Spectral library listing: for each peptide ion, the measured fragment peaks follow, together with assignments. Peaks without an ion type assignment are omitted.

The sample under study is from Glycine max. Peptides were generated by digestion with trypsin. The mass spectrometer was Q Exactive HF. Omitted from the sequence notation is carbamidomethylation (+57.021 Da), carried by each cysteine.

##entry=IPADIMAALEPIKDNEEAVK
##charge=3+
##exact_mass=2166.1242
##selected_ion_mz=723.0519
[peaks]
183.15		357 a2
211.14		333 b2
246.18		130 y2
274.12		182 int MAA
284.12		1000 int PAD
300.15		158 int ADI
317.22		143 y3
369.21		274 a4
397.21		476 b4
431.20		124 int ADIM
528.25		192 int PADIM
599.28		227 int PADIMA
689.35		168 y6
783.41		189 b8
804.37		260 y7
932.47		284 y8
1142.60		799 y10
1271.65		194 y11
Probability: 99%

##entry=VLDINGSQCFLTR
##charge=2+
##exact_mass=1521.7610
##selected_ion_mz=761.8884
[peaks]
120.08		175 immonium F
175.12		320 y1
185.16		724 a2
201.12		552 int LD-CO
213.16		454 b2
229.12		227 int LD
276.17		131 y2
328.19		1000 b3
389.25		100 y3
536.32		80 y4
696.35		199 y5
824.41		130 y6
911.44		156 y7
968.46		502 y8
1065.47		127 y9-NH3
1082.50		711 y9
1195.60		163 y10
1310.61		392 y11
Probability: 99%